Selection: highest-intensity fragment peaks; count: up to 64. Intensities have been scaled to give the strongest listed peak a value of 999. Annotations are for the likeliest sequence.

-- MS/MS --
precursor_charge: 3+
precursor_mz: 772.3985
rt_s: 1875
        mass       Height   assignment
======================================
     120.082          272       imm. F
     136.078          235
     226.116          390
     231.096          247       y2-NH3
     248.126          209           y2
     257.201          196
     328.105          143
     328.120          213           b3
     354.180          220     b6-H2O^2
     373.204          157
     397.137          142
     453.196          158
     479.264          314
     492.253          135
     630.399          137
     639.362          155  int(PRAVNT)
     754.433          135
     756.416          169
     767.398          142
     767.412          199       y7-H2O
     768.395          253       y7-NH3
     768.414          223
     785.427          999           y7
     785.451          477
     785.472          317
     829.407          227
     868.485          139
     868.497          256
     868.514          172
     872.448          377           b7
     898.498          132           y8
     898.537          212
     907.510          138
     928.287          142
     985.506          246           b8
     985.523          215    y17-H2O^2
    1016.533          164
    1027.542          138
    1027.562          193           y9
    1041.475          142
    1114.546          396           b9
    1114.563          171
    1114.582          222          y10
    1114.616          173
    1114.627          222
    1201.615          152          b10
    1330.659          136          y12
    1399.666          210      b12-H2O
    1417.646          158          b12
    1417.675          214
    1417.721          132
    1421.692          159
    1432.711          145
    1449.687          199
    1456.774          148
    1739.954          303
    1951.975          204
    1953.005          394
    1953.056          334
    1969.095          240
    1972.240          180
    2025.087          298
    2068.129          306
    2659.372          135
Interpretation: DPDLRQFLESSELPRAVNTQ
Est. probability: 90%
Modified residues: none; Chemical formula: C99H159N29O35; Matched intensity: 36%; Cleavages seen: 9 of 19; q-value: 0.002; Measured neutral mass: 2314.174 Da; Order not shown by the fragments: D1-D3, L4-F7, P14-N18, T19-Q20

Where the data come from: Sample source (organism): Homo sapiens. The sample: run type: fraction series; strain: IHW09060; material: HLA-homozygous B lymphoblastoid cells; medium: RPMI with 15% fetal bovine serum and sodium pyruvate; extract: HLA-DQ-bound peptides (SPVL3 antibody affinity eluate); fraction: RP-HPLC fraction 24. The peptides were measured without protease digestion. The experiment used TripleTOF 5600 as its mass spectrometer.